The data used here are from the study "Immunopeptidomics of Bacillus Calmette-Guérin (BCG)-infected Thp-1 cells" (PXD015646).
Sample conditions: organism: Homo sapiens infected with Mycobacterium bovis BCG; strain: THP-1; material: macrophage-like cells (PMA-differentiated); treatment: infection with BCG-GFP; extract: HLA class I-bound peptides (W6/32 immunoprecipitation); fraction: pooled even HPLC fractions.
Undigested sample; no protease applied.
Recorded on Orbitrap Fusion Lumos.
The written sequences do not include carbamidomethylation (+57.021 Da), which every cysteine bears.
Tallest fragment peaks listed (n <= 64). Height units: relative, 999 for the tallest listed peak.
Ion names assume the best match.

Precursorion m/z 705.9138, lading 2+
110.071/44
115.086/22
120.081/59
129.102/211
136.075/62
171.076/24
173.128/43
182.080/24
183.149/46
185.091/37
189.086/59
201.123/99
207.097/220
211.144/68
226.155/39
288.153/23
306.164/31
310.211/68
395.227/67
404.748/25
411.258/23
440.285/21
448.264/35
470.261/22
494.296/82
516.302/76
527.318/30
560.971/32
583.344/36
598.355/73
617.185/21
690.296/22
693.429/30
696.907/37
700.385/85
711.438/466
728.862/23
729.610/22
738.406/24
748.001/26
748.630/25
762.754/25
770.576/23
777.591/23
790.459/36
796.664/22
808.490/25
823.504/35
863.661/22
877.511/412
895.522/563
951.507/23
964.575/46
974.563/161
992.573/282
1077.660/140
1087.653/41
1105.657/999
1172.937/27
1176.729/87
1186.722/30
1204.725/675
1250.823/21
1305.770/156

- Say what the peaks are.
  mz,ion
207.097,y2+
306.164,y3+
516.302,y5+
700.385,y7+
226.155,b2+
440.285,b4+
527.318,b5+
598.355,b6+
711.438,b7+
808.490,b8+
404.748,b8++
895.522,b9+
448.264,b9++
992.573,b10+
1105.657,b11+
1204.725,b12+
1305.770,b13+
189.086,y2-H2O+
288.153,y3-H2O+
693.429,b7-H2O+
877.511,b9-H2O+
974.563,b10-H2O+
1087.653,b11-H2O+
1186.722,b12-H2O+
964.575,a10+
1077.660,a11+
1176.729,a12+
696.907,precursor-H2O++
173.128,int(LS-CO)
183.149,int(LP-CO)
185.091,int(PS)
201.123,int(LS)
211.144,int(LP)
310.211,int(PLV)
395.227,int(LPSP)
411.258,int(PLVT)
470.261,int(PTLSA)
494.296,int(PSPLV)
583.344,int(PTLSAL)

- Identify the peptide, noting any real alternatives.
  - KPTLSALPSPLVTS [99%]

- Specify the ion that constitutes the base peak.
  The m/z 1105.657 peak is b11+, meaning the first 11 residues (KPTLSALPSPL), charge 1+.

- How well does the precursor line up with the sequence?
  We calculate m/z 705.9138, so the error is 0.0 ppm.

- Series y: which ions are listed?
  y2, y3, y5 and y7.

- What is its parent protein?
  Leukocyte immunoglobulin-like receptor subfamily B member 4 (LILRB4, Q8NHJ6, Homo sapiens), residues 123 to 136.